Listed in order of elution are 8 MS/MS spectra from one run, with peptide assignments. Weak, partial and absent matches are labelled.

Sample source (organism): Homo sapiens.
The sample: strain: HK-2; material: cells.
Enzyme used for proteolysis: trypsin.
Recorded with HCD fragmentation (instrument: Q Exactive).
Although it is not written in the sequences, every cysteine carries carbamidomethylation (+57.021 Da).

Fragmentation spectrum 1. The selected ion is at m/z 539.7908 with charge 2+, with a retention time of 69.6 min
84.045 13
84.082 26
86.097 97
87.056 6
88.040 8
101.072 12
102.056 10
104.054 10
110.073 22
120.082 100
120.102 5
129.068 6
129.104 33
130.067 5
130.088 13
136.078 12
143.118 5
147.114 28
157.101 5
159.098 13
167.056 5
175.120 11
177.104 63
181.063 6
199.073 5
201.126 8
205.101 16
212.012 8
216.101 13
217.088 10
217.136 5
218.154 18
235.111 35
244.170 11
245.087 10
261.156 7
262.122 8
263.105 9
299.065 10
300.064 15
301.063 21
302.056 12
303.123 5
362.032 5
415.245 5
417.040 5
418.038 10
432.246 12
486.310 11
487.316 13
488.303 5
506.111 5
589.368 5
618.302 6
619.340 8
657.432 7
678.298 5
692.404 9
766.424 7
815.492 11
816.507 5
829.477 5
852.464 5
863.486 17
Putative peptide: TNPFLEMVK (confidence 65%)
Precursor neutral mass: 1077.567 Da
What each peak is:
84.045 13 Imm-E-H2O
84.082 26 Imm-K-NH3
86.097 97 Imm-L/I
87.056 6 Imm-N
88.040 8 n/a
101.072 12 n/a
102.056 10 Imm-E
104.054 10 Imm-M
110.073 22 n/a
120.082 100 Imm-F
120.102 5 n/a
129.068 6 n/a
129.104 33 y1-H2O
130.067 5 n/a
130.088 13 y1-NH3
136.078 12 n/a
143.118 5 n/a
147.114 28 y1
157.101 5 n/a
159.098 13 n/a
167.056 5 n/a
175.120 11 n/a
177.104 63 n/a
181.063 6 n/a
199.073 5 b2-NH3
201.126 8 n/a
205.101 16 n/a
212.012 8 n/a
216.101 13 b2
217.088 10 n/a
217.136 5 n/a
218.154 18 n/a
235.111 35 n/a
244.170 11 n/a
245.087 10 n/a
261.156 7 n/a
262.122 8 n/a
263.105 9 n/a
299.065 10 n/a
300.064 15 n/a
301.063 21 n/a
302.056 12 n/a
303.123 5 n/a
362.032 5 n/a
415.245 5 n/a
417.040 5 n/a
418.038 10 n/a
432.246 12 y7^2
486.310 11 n/a
487.316 13 n/a
488.303 5 n/a
506.111 5 n/a
589.368 5 n/a
618.302 6 int(PFLEM)
619.340 8 y5
657.432 7 n/a
678.298 5 n/a
692.404 9 n/a
766.424 7 y6
815.492 11 n/a
816.507 5 n/a
829.477 5 n/a
852.464 5 n/a
863.486 17 y7

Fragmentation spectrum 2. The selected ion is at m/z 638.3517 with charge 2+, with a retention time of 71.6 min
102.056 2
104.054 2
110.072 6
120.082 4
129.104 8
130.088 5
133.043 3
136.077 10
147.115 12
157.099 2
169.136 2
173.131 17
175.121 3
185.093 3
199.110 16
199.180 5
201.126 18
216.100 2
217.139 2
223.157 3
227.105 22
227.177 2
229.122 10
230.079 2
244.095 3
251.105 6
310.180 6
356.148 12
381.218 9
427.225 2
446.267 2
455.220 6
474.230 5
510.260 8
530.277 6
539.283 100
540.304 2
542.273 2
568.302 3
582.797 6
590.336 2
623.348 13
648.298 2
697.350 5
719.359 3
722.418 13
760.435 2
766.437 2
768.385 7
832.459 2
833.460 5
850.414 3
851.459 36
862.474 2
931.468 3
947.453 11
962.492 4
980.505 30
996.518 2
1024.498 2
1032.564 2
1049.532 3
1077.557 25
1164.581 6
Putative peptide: LLCEAVAAVMAK (confidence 25%)
Precursor neutral mass: 1274.689 Da
What each peak is:
102.056 2 Imm-E
104.054 2 Imm-M
110.072 6 n/a
120.082 4 n/a
129.104 8 y1-H2O
130.088 5 y1-NH3
133.043 3 Imm-C(cam)
136.077 10 n/a
147.115 12 y1
157.099 2 n/a
169.136 2 n/a
173.131 17 n/a
175.121 3 n/a
185.093 3 n/a
199.110 16 n/a
199.180 5 a2
201.126 18 y2-NH3
216.100 2 n/a
217.139 2 n/a
223.157 3 n/a
227.105 22 n/a
227.177 2 b2
229.122 10 n/a
230.079 2 n/a
244.095 3 n/a
251.105 6 n/a
310.180 6 n/a
356.148 12 n/a
381.218 9 n/a
427.225 2 n/a
446.267 2 n/a
455.220 6 n/a
474.230 5 n/a
510.260 8 n/a
530.277 6 n/a
539.283 100 n/a
540.304 2 n/a
542.273 2 n/a
568.302 3 n/a
582.797 6 n/a
590.336 2 y6
623.348 13 n/a
648.298 2 n/a
697.350 5 n/a
719.359 3 n/a
722.418 13 n/a
760.435 2 y8
766.437 2 n/a
768.385 7 n/a
832.459 2 n/a
833.460 5 n/a
850.414 3 n/a
851.459 36 n/a
862.474 2 n/a
931.468 3 n/a
947.453 11 n/a
962.492 4 n/a
980.505 30 n/a
996.518 2 n/a
1024.498 2 n/a
1032.564 2 n/a
1049.532 3 y10
1077.557 25 n/a
1164.581 6 n/a

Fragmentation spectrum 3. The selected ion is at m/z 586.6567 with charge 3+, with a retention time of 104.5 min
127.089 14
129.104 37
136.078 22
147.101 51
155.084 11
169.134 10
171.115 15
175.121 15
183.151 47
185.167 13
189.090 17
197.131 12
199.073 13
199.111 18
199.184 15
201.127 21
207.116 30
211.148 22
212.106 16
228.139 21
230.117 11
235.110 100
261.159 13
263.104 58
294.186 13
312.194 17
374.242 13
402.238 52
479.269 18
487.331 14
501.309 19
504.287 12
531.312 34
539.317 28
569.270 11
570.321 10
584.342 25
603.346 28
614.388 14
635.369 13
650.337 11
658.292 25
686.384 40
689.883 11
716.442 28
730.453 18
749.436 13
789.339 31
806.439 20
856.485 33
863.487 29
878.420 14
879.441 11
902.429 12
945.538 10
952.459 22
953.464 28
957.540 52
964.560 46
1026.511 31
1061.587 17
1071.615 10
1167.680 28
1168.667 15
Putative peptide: DFVQTPITGIFGGHIR (confidence 85%)
Calculated monoisotopic mass: 1756.9261 Da | Error: +12.6 ppm | Protein: Ubiquitin carboxyl-terminal hydrolase 10 (USP10, Q14694) | Taxon: Homo sapiens | Precursor neutral mass: 1756.948 Da
What each peak is:
127.089 14 n/a
129.104 37 n/a
136.078 22 n/a
147.101 51 n/a
155.084 11 n/a
169.134 10 n/a
171.115 15 n/a
175.121 15 y1
183.151 47 n/a
185.167 13 n/a
189.090 17 n/a
197.131 12 n/a
199.073 13 n/a
199.111 18 n/a
199.184 15 n/a
201.127 21 n/a
207.116 30 n/a
211.148 22 n/a
212.106 16 n/a
228.139 21 n/a
230.117 11 n/a
235.110 100 a2
261.159 13 n/a
263.104 58 b2
294.186 13 int(TPI-H2O)
312.194 17 int(TPI)
374.242 13 n/a
402.238 52 n/a
479.269 18 y9^2
487.331 14 n/a
501.309 19 n/a
504.287 12 n/a
531.312 34 n/a
539.317 28 y5
569.270 11 n/a
570.321 10 n/a
584.342 25 y11^2
603.346 28 n/a
614.388 14 n/a
635.369 13 n/a
650.337 11 n/a
658.292 25 n/a
686.384 40 y6
689.883 11 y13-H2O^2
716.442 28 n/a
730.453 18 n/a
749.436 13 n/a
789.339 31 n/a
806.439 20 n/a
856.485 33 y8
863.487 29 n/a
878.420 14 n/a
879.441 11 n/a
902.429 12 n/a
945.538 10 n/a
952.459 22 n/a
953.464 28 n/a
957.540 52 y9
964.560 46 n/a
1026.511 31 n/a
1061.587 17 n/a
1071.615 10 n/a
1167.680 28 y11
1168.667 15 n/a

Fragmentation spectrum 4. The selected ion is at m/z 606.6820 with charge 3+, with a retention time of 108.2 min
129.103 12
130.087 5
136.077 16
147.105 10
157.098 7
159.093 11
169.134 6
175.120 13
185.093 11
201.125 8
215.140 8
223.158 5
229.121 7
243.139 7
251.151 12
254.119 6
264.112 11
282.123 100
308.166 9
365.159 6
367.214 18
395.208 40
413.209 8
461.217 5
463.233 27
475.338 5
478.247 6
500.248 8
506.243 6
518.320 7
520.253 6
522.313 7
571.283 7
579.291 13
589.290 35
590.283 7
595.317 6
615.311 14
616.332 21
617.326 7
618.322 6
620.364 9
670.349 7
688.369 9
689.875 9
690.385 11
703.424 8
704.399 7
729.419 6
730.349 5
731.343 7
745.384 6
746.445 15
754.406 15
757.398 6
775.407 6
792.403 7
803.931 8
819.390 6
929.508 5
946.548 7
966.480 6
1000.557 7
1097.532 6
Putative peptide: SPFSVAVSPSLDLSK(carb)IK (confidence 40%)
Precursor neutral mass: 1817.024 Da
What each peak is:
129.103 12 y1-H2O
130.087 5 y1-NH3
136.077 16 n/a
147.105 10 n/a
157.098 7 a2
159.093 11 n/a
169.134 6 n/a
175.120 13 n/a
185.093 11 b2
201.125 8 n/a
215.140 8 n/a
223.158 5 n/a
229.121 7 n/a
243.139 7 n/a
251.151 12 y4-NH3^2
254.119 6 n/a
264.112 11 n/a
282.123 100 n/a
308.166 9 n/a
365.159 6 n/a
367.214 18 n/a
395.208 40 n/a
413.209 8 n/a
461.217 5 n/a
463.233 27 n/a
475.338 5 n/a
478.247 6 n/a
500.248 8 b5-H2O
506.243 6 n/a
518.320 7 y4
520.253 6 n/a
522.313 7 y9^2
571.283 7 b6-H2O
579.291 13 n/a
589.290 35 b6
590.283 7 n/a
595.317 6 n/a
615.311 14 n/a
616.332 21 n/a
617.326 7 n/a
618.322 6 n/a
620.364 9 n/a
670.349 7 b7-H2O
688.369 9 b7
689.875 9 n/a
690.385 11 n/a
703.424 8 n/a
704.399 7 n/a
729.419 6 y6-NH3
730.349 5 n/a
731.343 7 n/a
745.384 6 n/a
746.445 15 y6
754.406 15 n/a
757.398 6 b8-H2O
775.407 6 b8
792.403 7 n/a
803.931 8 n/a
819.390 6 n/a
929.508 5 n/a
946.548 7 y8
966.480 6 n/a
1000.557 7 n/a
1097.532 6 n/a

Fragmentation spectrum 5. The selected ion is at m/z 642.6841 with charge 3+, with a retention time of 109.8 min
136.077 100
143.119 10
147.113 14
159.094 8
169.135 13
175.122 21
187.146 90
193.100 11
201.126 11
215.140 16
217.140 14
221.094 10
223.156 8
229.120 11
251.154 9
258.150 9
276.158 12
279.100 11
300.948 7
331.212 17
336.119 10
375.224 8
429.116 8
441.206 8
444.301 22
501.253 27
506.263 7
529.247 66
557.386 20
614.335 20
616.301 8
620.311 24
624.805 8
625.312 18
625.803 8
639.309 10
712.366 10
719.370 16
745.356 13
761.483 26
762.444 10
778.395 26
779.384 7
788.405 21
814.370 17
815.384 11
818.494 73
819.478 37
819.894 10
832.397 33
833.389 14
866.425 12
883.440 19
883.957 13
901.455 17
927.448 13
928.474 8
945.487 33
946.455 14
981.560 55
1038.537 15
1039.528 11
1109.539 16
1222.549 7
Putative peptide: KPDFGAESIYGGFLLGVR (confidence 99%)
Calculated monoisotopic mass: 1925.0047 Da | Error: +13.4 ppm | Protein: Coatomer subunit beta' (COPB2, P35606) | Taxon: Homo sapiens | Precursor neutral mass: 1925.030 Da
What each peak is:
136.077 100 Imm-Y
143.119 10 n/a
147.113 14 n/a
159.094 8 n/a
169.135 13 n/a
175.122 21 y1
187.146 90 n/a
193.100 11 n/a
201.126 11 n/a
215.140 16 n/a
217.140 14 n/a
221.094 10 n/a
223.156 8 n/a
229.120 11 n/a
251.154 9 n/a
258.150 9 n/a
276.158 12 n/a
279.100 11 n/a
300.948 7 n/a
331.212 17 y3
336.119 10 n/a
375.224 8 n/a
429.116 8 n/a
441.206 8 n/a
444.301 22 y4
501.253 27 n/a
506.263 7 n/a
529.247 66 n/a
557.386 20 y5
614.335 20 n/a
616.301 8 b6
620.311 24 n/a
624.805 8 n/a
625.312 18 n/a
625.803 8 n/a
639.309 10 n/a
712.366 10 n/a
719.370 16 n/a
745.356 13 b7
761.483 26 y7
762.444 10 n/a
778.395 26 n/a
779.384 7 n/a
788.405 21 n/a
814.370 17 b8-H2O
815.384 11 n/a
818.494 73 y8
819.478 37 n/a
819.894 10 n/a
832.397 33 b8
833.389 14 n/a
866.425 12 n/a
883.440 19 n/a
883.957 13 n/a
901.455 17 n/a
927.448 13 b9-H2O
928.474 8 n/a
945.487 33 b9
946.455 14 n/a
981.560 55 y9
1038.537 15 n/a
1039.528 11 n/a
1109.539 16 n/a
1222.549 7 n/a

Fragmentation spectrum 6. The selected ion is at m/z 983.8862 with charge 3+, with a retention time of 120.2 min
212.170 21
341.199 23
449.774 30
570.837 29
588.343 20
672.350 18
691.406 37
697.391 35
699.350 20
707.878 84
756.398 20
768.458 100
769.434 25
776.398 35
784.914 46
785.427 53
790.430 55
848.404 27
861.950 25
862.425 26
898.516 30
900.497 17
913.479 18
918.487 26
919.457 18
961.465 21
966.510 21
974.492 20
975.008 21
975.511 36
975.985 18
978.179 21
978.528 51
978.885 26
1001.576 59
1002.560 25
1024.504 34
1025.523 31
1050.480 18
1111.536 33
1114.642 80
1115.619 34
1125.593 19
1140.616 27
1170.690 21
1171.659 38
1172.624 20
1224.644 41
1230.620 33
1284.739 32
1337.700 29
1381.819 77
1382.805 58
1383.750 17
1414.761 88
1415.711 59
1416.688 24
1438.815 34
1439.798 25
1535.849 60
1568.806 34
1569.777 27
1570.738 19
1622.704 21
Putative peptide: PSRPPHLLLECNPGPGILTQALLEAGAK (confidence 90%)
Calculated monoisotopic mass: 2948.5906 Da | Error: +15.6 ppm | Protein: Dimethyladenosine transferase 2, mitochondrial (TFB2M, Q9H5Q4) | Taxon: Homo sapiens | Precursor neutral mass: 2948.637 Da
What each peak is:
212.170 21 n/a
341.199 23 b3
449.774 30 b8^2
570.837 29 b10^2
588.343 20 y6
672.350 18 b6
691.406 37 y14^2
697.391 35 n/a
699.350 20 b12-NH3^2
707.878 84 b12^2
756.398 20 b13^2
768.458 100 y16^2
769.434 25 n/a
776.398 35 b14-NH3^2
784.914 46 b14^2
785.427 53 b7
790.430 55 n/a
848.404 27 n/a
861.950 25 b16^2
862.425 26 n/a
898.516 30 b8
900.497 17 n/a
913.479 18 n/a
918.487 26 b17^2
919.457 18 n/a
961.465 21 n/a
966.510 21 b18-NH3^2
974.492 20 n/a
975.008 21 b18^2
975.511 36 b18^2 M+1
975.985 18 n/a
978.179 21 parent-NH3^3
978.528 51 n/a
978.885 26 n/a
1001.576 59 y10
1002.560 25 n/a
1024.504 34 n/a
1025.523 31 n/a
1050.480 18 n/a
1111.536 33 n/a
1114.642 80 y11
1115.619 34 n/a
1125.593 19 n/a
1140.616 27 n/a
1170.690 21 n/a
1171.659 38 n/a
1172.624 20 b22-H2O^2
1224.644 41 n/a
1230.620 33 n/a
1284.739 32 y13
1337.700 29 n/a
1381.819 77 y14
1382.805 58 n/a
1383.750 17 n/a
1414.761 88 b12
1415.711 59 n/a
1416.688 24 n/a
1438.815 34 y15
1439.798 25 n/a
1535.849 60 y16
1568.806 34 b14
1569.777 27 n/a
1570.738 19 n/a
1622.704 21 n/a

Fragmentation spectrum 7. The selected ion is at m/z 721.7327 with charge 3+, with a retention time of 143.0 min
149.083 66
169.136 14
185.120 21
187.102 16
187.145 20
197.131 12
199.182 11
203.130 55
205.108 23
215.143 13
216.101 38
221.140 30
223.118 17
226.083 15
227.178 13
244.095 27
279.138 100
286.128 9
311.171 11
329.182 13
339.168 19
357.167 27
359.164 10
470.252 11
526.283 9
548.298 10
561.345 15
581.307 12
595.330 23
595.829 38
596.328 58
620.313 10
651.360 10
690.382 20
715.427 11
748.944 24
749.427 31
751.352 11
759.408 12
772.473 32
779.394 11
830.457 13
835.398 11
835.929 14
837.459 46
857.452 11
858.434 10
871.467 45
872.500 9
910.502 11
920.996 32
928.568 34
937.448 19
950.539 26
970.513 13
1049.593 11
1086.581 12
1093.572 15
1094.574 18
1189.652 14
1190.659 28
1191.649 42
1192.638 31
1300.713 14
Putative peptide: ENLFYPVTLDVLHQIFSK (confidence 65%)
Precursor neutral mass: 2162.176 Da
What each peak is:
149.083 66 n/a
169.136 14 n/a
185.120 21 n/a
187.102 16 n/a
187.145 20 n/a
197.131 12 n/a
199.182 11 n/a
203.130 55 n/a
205.108 23 n/a
215.143 13 n/a
216.101 38 a2
221.140 30 n/a
223.118 17 n/a
226.083 15 b2-H2O
227.178 13 n/a
244.095 27 b2
279.138 100 n/a
286.128 9 n/a
311.171 11 n/a
329.182 13 a3
339.168 19 b3-H2O
357.167 27 n/a
359.164 10 n/a
470.252 11 n/a
526.283 9 n/a
548.298 10 n/a
561.345 15 n/a
581.307 12 n/a
595.330 23 n/a
595.829 38 n/a
596.328 58 n/a
620.313 10 n/a
651.360 10 n/a
690.382 20 n/a
715.427 11 n/a
748.944 24 n/a
749.427 31 n/a
751.352 11 n/a
759.408 12 y6
772.473 32 n/a
779.394 11 n/a
830.457 13 y14^2
835.398 11 n/a
835.929 14 n/a
837.459 46 n/a
857.452 11 n/a
858.434 10 n/a
871.467 45 n/a
872.500 9 y7
910.502 11 n/a
920.996 32 n/a
928.568 34 n/a
937.448 19 n/a
950.539 26 n/a
970.513 13 n/a
1049.593 11 n/a
1086.581 12 y9
1093.572 15 n/a
1094.574 18 n/a
1189.652 14 n/a
1190.659 28 n/a
1191.649 42 n/a
1192.638 31 n/a
1300.713 14 y11

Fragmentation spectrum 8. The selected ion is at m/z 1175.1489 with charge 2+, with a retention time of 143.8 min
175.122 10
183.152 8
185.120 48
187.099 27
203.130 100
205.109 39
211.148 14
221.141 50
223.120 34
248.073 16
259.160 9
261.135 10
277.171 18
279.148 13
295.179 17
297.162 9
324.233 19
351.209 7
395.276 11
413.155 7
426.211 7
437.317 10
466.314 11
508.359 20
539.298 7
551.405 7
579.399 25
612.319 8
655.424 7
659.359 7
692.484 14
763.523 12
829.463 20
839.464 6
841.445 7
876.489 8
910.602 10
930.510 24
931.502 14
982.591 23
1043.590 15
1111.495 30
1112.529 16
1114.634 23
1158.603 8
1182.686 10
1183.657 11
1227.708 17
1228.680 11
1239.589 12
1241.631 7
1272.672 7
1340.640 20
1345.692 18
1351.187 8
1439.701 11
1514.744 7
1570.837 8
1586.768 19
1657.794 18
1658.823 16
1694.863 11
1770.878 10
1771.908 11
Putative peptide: ALAPLLLAFVTKPNSALESCSF (confidence 90%)
Calculated monoisotopic mass: 2348.2450 Da | Error: +16.3 ppm | Protein: Ran GTPase-activating protein 1 (RANGAP1, P46060) | Taxon: Homo sapiens | Precursor neutral mass: 2348.283 Da
What each peak is:
175.122 10 n/a
183.152 8 n/a
185.120 48 n/a
187.099 27 n/a
203.130 100 n/a
205.109 39 n/a
211.148 14 n/a
221.141 50 n/a
223.120 34 n/a
248.073 16 n/a
259.160 9 n/a
261.135 10 n/a
277.171 18 n/a
279.148 13 n/a
295.179 17 n/a
297.162 9 n/a
324.233 19 n/a
351.209 7 n/a
395.276 11 n/a
413.155 7 y3
426.211 7 n/a
437.317 10 n/a
466.314 11 b5
508.359 20 n/a
539.298 7 n/a
551.405 7 n/a
579.399 25 b6
612.319 8 n/a
655.424 7 n/a
659.359 7 n/a
692.484 14 b7
763.523 12 b8
829.463 20 n/a
839.464 6 n/a
841.445 7 n/a
876.489 8 n/a
910.602 10 b9
930.510 24 n/a
931.502 14 n/a
982.591 23 n/a
1043.590 15 n/a
1111.495 30 y10
1112.529 16 n/a
1114.634 23 n/a
1158.603 8 n/a
1182.686 10 n/a
1183.657 11 n/a
1227.708 17 n/a
1228.680 11 n/a
1239.589 12 y11
1241.631 7 n/a
1272.672 7 n/a
1340.640 20 y12
1345.692 18 n/a
1351.187 8 n/a
1439.701 11 y13
1514.744 7 n/a
1570.837 8 n/a
1586.768 19 y14
1657.794 18 y15
1658.823 16 n/a
1694.863 11 n/a
1770.878 10 y16
1771.908 11 n/a